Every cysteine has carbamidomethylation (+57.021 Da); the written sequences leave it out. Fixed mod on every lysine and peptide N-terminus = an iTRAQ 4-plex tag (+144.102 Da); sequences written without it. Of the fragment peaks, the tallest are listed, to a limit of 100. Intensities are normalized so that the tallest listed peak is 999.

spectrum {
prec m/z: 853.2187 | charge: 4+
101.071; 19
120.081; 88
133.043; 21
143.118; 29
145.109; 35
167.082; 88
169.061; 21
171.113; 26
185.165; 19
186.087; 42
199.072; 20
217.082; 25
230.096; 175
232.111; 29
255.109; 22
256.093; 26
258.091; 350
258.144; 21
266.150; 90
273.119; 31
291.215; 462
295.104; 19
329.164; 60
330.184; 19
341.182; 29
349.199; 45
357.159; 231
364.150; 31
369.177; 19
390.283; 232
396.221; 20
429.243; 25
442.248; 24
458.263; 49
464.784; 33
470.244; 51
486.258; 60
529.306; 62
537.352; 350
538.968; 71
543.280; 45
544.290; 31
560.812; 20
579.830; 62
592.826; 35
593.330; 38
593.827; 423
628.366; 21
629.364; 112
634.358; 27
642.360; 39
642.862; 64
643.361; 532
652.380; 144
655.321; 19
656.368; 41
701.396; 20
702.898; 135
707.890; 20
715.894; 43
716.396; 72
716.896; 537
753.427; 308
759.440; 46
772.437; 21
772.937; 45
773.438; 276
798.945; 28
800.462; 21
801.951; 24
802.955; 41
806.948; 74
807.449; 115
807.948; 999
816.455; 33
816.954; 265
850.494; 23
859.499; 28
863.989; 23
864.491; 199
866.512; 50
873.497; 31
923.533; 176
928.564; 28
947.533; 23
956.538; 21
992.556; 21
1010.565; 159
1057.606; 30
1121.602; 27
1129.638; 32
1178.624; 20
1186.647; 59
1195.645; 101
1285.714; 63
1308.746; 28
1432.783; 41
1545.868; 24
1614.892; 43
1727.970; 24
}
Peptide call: GFHGIKEEVFLSIPCVLGQSGITDFVK
How sure: firm, 99%
PTMs: only the fixed ones; Chemical formula: C149[13C]9H249N36[15N]3O42S; Error: -0.7 ppm; Share of listed intensity explained: 80%; Bond coverage: 21 of 26; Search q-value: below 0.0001; Protein: L-lactate dehydrogenase C chain (Ldhc, P00342); Residues: 279-305; Protein's organism: Mus musculus; Stretches of unproven order: G1-F2, P14-L17, G18-Q19
Labelled peaks: {"807.948": "b(12)-H2O++", "716.896": "b(10)++", "643.361": "b(9)++", "291.215": "y(1)+", "593.827": "b(8)++", "258.091": "internal-PC", "537.352": "y(3)+", "753.427": "y(5)+", "773.438": "b(11)++", "816.954": "b(12)++", "390.283": "y(2)+", "357.159": "internal-PCV", "864.491": "b(13)-H2O++", "923.533": "y(7)+", "230.096": "internal-PC-CO", "1010.565": "y(8)+", "652.380": "y(4)+", "1195.645": "y(10)+", "120.081": "immonium F", "1285.714": "b(9)+", "529.306": "b(7)++", "486.258": "b(3)+", "1186.647": "b(8)+", "470.244": "internal-IPCV", "866.512": "y(6)+", "458.263": "a(3)+", "349.199": "b(2)+", "543.280": "b(4)+", "1614.892": "b(12)-H2O+", "186.087": "internal-GQ", "656.368": "b(5)+", "1432.783": "b(10)+", "145.109": "intact tag", "464.784": "b(6)++", "364.150": "internal-TDF", "273.119": "internal-GQS", "873.497": "b(13)++", "1057.606": "b(7)+", "143.118": "internal-GI-CO", "928.564": "b(6)+", "1121.602": "y(9)-NH3+", "171.113": "internal-GI", "429.243": "b(9)+++", "217.082": "internal-TD", "1727.970": "b(13)-H2O+", "1545.868": "b(11)+", "255.109": "internal-GQS-H2O", "956.538": "y(23)+++", "133.043": "immonium C(cam)", "628.366": "a(5)+", "258.144": "internal-SGI", "992.556": "y(8)-H2O+", "396.221": "b(8)+++", "1178.624": "y(10)-NH3+", "707.890": "b(10)-H2O++", "199.072": "internal-TD-H2O", "560.812": "y(9)-H2O++", "655.321": "internal-PCVLGQ", "101.071": "immonium Q"}

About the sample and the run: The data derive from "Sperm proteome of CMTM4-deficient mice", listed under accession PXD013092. The sample was obtained from Mus musculus. Experimental condition: material: sperm; itraq mix: Cmtm4 knockout and wild type. Proteins were digested with trypsin. Recorded on Q Exactive.